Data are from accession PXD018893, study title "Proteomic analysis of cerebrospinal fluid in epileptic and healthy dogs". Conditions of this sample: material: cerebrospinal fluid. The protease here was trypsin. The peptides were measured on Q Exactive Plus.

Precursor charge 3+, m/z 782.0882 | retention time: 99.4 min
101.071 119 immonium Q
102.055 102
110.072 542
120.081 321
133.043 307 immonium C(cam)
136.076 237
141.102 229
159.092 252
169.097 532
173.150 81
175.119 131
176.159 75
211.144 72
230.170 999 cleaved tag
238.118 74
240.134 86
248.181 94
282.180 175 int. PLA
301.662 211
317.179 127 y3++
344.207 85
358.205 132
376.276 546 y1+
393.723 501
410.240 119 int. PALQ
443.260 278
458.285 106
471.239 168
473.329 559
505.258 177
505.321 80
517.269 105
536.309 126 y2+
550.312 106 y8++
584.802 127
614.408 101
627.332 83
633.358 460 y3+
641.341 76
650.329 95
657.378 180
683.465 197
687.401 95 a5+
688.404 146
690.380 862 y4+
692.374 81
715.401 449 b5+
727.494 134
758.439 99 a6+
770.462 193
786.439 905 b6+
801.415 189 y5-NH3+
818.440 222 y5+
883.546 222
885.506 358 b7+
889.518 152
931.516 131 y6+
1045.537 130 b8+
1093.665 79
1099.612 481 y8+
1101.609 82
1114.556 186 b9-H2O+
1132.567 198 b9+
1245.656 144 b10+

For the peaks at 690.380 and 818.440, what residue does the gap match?
A residue mass of 128.059, that of glutamine (Q), matches the observed gap of 128.060.

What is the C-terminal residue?
K = lysine.

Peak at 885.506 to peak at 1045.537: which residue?
The spacing of 160.031 matches cysteine (C) with carbamidomethylation, whose residue mass is 160.031.

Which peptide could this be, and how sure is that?
[TMT6plex]-MSGPLAVC[Carbamidomethyl]SLPALQGPC[Carbamidomethyl]K[TMT6plex]
How sure: high, 99%

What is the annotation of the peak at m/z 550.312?
The peak at m/z 550.312 is y8++: the last 8 residues (PALQGPCK), charge 2+.

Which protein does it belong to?
WAP, Kazal, immunoglobulin, Kunitz and NTR domain-containing protein 2 (WFIKKN2, A0A8C0NKQ9), residues 378 to 395.

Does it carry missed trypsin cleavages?
No.

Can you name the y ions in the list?
y1, y2, y3, y4, y5, y6 and y8.